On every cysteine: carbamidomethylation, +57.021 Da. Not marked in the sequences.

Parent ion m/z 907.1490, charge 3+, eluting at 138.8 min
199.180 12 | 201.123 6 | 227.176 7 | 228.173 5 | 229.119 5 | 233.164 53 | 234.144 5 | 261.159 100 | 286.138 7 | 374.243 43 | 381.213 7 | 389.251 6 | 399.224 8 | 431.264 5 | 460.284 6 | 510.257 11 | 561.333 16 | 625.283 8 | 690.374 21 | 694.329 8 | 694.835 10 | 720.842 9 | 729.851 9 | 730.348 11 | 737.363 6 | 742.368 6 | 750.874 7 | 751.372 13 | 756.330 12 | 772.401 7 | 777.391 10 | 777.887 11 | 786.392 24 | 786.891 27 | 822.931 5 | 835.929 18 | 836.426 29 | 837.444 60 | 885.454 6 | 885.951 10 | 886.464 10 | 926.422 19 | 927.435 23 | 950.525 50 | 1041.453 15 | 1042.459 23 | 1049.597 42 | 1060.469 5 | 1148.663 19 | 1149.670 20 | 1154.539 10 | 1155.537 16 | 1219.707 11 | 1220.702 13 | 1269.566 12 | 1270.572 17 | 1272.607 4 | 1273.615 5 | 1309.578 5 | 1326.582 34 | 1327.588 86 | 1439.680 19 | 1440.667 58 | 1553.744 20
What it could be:
- VKEDEDDKTVLDLAVVLFETATLR (99%)
Intensity explained: 43%; Cleavages seen: 13 of 23; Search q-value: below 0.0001; From protein: Endoplasmin (Hsp90b1, G3HQM6); Species: Cricetulus griseus; Residues whose order the peaks leave open: V1-K2, E3-T9, V10-L11, T22-R24
Annotated peaks: y3 at 389.251, y4 at 460.284, y5 at 561.333, y6 at 690.374, y7 at 837.444, y8 at 950.525, y9 at 1049.597, y10 at 1148.663, y11 at 1219.707, b2 at 228.173, b9 at 1060.469, b11 at 1272.607, b12^2+ at 694.329, b13^2+ at 750.874, b14^2+ at 786.392, b15^2+ at 835.929, b16^2+ at 885.454, b9-H2O at 1042.459, b13-NH3^2+ at 742.368, b14-H2O at 1553.744, b14-H2O^2+ at 777.391, b14-NH3^2+ at 777.887, int(DLAV) at 399.224, b12^2+ iso1 at 694.835, b14^2+ iso1 at 786.891, b15^2+ iso1 at 836.426, b16^2+ iso1 at 885.951, y10 iso1 at 1149.670, y11 iso1 at 1220.702, b11 iso1 at 1273.615
Another precursor seems to contribute: FLILGDLDGLMDEFSK, 2+, precursor 906.95. Ions: y2 at 234.144, b2 at 261.159, b3 at 374.243, y3 at 381.213, y4 at 510.257, y5 at 625.283, y8 at 926.422, y9 at 1041.453, y10 at 1154.539, y11 at 1269.566, y12 at 1326.582

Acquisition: Origin (species): Cricetulus griseus. Sample conditions: strain: CHO-K1 (monoclonal antibody producing); material: cells; medium: SFM-II; treatment: temperature shift to 31 °C. Proteins were subjected to digestion with trypsin. Spectra from Orbitrap Eclipse, fragmentation method HCD.